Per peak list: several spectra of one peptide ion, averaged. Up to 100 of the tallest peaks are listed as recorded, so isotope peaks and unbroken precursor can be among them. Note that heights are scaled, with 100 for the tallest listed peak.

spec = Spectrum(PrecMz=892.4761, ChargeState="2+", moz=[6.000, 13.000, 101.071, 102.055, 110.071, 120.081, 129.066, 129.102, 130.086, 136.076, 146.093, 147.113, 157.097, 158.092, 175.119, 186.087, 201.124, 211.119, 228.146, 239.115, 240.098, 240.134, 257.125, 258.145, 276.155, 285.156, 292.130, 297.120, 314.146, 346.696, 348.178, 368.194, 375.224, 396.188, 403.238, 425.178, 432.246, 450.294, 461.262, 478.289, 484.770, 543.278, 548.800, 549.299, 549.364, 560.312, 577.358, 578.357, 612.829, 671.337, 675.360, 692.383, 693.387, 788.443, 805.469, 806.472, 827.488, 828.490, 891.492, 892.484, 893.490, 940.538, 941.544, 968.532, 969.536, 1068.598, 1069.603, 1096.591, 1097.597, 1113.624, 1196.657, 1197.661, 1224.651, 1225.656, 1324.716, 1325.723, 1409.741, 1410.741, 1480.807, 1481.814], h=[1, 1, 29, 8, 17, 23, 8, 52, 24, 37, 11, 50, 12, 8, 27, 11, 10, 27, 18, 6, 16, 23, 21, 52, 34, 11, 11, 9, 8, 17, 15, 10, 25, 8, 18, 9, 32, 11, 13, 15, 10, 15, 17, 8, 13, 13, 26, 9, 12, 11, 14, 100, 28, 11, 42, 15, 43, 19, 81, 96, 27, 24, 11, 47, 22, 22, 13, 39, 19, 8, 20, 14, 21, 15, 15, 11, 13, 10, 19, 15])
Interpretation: ARHLVDLYQQQGVEK (confidence 0.99)
Matched intensity: 75% | Bond coverage: 12 of 14
Fragment ions:
147.11  y1
276.16  y2
375.22  y3
432.25  y4
228.15  b2
478.29  b4
577.36  b5
692.38  b6
805.47  b7
403.24  b7(2+)
968.53  b8
484.77  b8(2+)
1096.59  b9
548.80  b9(2+)
1224.65  b10
612.83  b10(2+)
1409.74  b12
129.10  y1-H2O
130.09  y1-NH3
258.15  y2-H2O
543.28  y5-NH3
671.34  y6-NH3
211.12  b2-NH3
348.18  b3-NH3
461.26  b4-NH3
675.36  b6-NH3
788.44  b7-NH3
450.29  a4
549.36  a5
940.54  a8
1068.60  a9
1196.66  a10
892.48  parent(2+)
157.10  GV internal
158.09  QG-CO internal
186.09  QG internal
257.13  QQ internal
285.16  QGV internal
292.13  YQ internal
314.15  QQG internal
101.07  Imm-Q
102.06  Imm-E
110.07  Imm-H
136.08  Imm-Y
549.30  b9(2+) 13C
578.36  b5 13C
693.39  b6 13C
806.47  b7 13C
941.54  a8 13C
969.54  b8 13C
1069.60  a9 13C
1097.60  b9 13C
1197.66  a10 13C
1225.66  b10 13C
1410.74  b12 13C

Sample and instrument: Origin (species): Escherichia coli. Note that fragmentation was by HCD.